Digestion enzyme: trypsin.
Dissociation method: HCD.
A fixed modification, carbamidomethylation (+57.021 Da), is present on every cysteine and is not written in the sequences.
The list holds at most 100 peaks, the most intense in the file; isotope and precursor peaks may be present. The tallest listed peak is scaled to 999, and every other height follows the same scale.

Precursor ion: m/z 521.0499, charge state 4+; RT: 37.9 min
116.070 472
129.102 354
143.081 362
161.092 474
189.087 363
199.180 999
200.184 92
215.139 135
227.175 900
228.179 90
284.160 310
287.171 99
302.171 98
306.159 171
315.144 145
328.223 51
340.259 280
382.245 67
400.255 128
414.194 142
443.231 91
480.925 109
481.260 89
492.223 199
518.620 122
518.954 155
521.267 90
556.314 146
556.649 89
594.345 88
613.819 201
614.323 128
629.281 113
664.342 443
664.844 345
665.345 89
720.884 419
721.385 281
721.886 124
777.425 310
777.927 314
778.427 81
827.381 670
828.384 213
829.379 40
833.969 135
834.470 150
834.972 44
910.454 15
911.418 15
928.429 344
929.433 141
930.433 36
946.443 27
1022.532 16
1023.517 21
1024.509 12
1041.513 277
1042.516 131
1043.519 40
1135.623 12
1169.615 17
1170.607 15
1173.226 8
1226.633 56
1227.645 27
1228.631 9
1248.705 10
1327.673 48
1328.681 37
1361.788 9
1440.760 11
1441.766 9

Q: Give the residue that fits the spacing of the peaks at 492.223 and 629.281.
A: Between the peaks lies a gap of 137.058, matching histidine (H), for which the residue mass is 137.059.

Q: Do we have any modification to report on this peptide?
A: No, none.

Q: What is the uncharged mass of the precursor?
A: 2080.170 Da, which is the difference m/z − 1.00728 multiplied by 4.

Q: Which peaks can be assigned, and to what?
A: [(306.159, "y2 +MR"), (492.223, "y4 +GE"), (629.281, "y5 +H"), (315.144, "y5++"), (827.381, "y7 +PT"), (414.194, "y7++"), (928.429, "y8 +T"), (1041.513, "y9 +L"), (1169.615, "y10 +K"), (1226.633, "y11 +G"), (613.819, "y11++"), (1327.673, "y12 +T"), (664.342, "y12++"), (443.231, "y12+++"), (1440.760, "y13 +L"), (720.884, "y13++"), (480.925, "y13+++"), (777.425, "y14++ +L"), (518.620, "y14+++"), (833.969, "y15++ +L"), (556.314, "y15+++"), (189.087, "b2 +ST"), (302.171, "b3 +L"), (284.160, "b3-H2O"), (161.092, "a2"), (199.180, "int(LL-CO)"), (215.139, "int(TL)"), (227.175, "int(LL)"), (287.171, "int(TGK)"), (328.223, "int(TLL)"), (340.259, "int(LLL)"), (400.255, "int(LTGK)"), (200.184, "int(LL-CO) isotope"), (228.179, "int(LL) isotope"), (481.260, "y13+++ isotope"), (518.954, "y14+++ isotope"), (556.649, "y15+++ isotope"), (614.323, "y11++ isotope"), (664.844, "y12++ isotope"), (665.345, "y12++ 2nd isotope"), (721.385, "y13++ isotope"), (721.886, "y13++ 2nd isotope"), (777.927, "y14++ isotope"), (778.427, "y14++ 2nd isotope"), (828.384, "y7 isotope"), (834.470, "y15++ isotope"), (834.972, "y15++ 2nd isotope"), (929.433, "y8 isotope"), (930.433, "y8 2nd isotope"), (1042.516, "y9 isotope"), (1043.519, "y9 2nd isotope"), (1227.645, "y11 isotope"), (1328.681, "y12 isotope"), (1441.766, "y13 isotope")]

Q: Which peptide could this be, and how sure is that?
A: STLLLLLTGKLTPTHGEMR [0.99]

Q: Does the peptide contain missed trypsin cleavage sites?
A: Count: 1. Location: after K10.